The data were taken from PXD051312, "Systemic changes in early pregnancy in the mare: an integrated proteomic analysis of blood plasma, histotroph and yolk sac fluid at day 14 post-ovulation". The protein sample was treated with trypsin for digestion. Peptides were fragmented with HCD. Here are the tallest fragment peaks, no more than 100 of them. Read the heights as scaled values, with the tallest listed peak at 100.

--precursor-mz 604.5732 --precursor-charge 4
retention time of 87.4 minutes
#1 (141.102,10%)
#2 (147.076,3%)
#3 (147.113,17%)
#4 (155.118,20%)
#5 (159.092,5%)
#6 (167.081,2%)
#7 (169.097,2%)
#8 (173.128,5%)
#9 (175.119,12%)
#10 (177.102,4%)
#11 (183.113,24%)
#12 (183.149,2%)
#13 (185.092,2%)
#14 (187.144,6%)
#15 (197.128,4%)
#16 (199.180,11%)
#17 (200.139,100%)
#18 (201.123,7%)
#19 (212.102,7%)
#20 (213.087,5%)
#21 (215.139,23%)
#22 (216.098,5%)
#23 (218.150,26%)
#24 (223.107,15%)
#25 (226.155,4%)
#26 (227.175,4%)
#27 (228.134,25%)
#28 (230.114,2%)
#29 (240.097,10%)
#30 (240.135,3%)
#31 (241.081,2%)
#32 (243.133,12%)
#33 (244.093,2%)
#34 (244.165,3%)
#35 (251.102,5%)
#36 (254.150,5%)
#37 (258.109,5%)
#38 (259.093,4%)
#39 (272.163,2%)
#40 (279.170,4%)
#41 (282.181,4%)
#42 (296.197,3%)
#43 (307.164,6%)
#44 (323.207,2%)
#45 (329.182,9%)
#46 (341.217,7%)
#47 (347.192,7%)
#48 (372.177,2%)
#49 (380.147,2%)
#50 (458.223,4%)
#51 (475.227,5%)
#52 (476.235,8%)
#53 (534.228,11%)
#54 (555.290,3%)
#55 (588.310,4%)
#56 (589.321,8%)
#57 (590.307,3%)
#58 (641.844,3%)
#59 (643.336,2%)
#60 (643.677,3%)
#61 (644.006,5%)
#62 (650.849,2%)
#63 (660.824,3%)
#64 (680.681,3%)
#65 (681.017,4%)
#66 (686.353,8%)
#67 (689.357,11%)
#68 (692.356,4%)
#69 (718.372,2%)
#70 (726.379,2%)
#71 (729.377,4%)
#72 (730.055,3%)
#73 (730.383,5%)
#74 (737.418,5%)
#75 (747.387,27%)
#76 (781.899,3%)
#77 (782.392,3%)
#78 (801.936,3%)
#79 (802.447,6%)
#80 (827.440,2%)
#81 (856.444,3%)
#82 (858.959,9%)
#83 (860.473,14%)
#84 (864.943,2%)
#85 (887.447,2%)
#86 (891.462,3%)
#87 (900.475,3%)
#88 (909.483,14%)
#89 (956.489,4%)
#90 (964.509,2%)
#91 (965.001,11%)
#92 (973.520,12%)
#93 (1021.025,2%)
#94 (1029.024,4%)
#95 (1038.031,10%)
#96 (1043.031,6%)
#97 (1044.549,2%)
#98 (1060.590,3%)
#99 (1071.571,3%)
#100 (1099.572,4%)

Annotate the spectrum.
147.113 (y1) | 218.150 (y2) | 347.192 (y3) | 476.235 (y4) | 589.321 (y5) | 747.387 (y7) | 860.473 (y8) | 1060.590 (y10) | 737.418 (y13 2+) | 801.936 (y14 2+) | 858.959 (y15 2+) | 909.483 (y16 2+) | 973.520 (y17 2+) | 1038.031 (y18 2+) | 692.356 (y18 3+) | 730.055 (y19 3+) | 228.134 (b2) | 341.217 (b3) | 1099.572 (b19 2+) | 201.123 (y2-NH3) | 329.182 (y3-H2O) | 458.223 (y4-H2O) | 729.377 (y7-H2O) | 900.475 (y16-H2O 2+) | 964.509 (y17-H2O 2+) | 965.001 (y17-NH3 2+) | 1029.024 (y18-H2O 2+) | 323.207 (b3-H2O) | 200.139 (a2) | 187.144 (TL-CO internal) | 197.128 (TL-H2O internal) | 199.180 (LI-CO internal) | 212.102 (QT-H2O internal) | 215.139 (TL internal) | 216.098 (TN internal) | 227.175 (LI internal) | 230.114 (QT internal) | 240.097 (EQ-H2O internal) | 241.081 (EE-H2O internal) | 243.133 (IE internal) | 244.093 (NE internal) | 258.109 (EQ internal) | 259.093 (EE internal) | 372.177 (LEE internal) | 730.383 (y19 3+ isotope)

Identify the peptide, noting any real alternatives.
NLIEQTNEERKSLLGTLEEAK
Estimated confidence: 0.99

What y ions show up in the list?
y1, y2, y3, y4, y5, y7, y8, y10, y13, y14, y15, y16, y17, y18 and y19.

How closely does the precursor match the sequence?
m/z (calc) = 604.5736; error = -0.7 ppm.